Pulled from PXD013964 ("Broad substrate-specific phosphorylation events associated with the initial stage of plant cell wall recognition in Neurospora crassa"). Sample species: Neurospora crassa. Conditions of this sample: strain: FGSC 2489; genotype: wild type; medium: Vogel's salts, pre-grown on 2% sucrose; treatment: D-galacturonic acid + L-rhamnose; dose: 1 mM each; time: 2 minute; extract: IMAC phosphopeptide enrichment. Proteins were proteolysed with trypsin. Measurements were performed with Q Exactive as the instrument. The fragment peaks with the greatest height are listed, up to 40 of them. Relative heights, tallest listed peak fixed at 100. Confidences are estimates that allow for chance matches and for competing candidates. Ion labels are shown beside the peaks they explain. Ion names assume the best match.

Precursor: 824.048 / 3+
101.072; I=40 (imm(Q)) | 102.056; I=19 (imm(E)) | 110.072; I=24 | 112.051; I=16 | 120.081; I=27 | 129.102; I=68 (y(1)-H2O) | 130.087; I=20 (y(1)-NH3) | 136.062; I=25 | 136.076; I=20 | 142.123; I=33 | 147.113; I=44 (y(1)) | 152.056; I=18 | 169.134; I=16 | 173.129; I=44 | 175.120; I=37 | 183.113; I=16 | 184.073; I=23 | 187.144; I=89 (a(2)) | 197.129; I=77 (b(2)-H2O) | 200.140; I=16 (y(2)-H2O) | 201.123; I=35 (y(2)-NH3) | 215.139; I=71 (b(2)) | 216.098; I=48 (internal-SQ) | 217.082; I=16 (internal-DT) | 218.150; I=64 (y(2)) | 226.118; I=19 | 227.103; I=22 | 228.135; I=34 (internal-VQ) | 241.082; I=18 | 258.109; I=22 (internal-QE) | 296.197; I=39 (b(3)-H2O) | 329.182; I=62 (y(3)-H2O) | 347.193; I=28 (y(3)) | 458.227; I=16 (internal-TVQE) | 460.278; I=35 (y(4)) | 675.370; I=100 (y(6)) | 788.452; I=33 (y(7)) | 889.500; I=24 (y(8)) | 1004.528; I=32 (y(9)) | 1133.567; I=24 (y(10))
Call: ITVQEDNLS[+79.9663]EQEDTISQLEAK [high]
Modified residues: phosphorylation on S9; Molecular formula: C99H165N26O45P; Theoretical neutral mass: 2469.1160 Da; Matched intensity: 75%; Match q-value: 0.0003; Source protein: Uncharacterized protein (NCU07192, Q1K5V2); Location: 350-370; Organism: Neurospora crassa; Residues the ladder does not order: I1-T2, V3-Q11, S16-Q17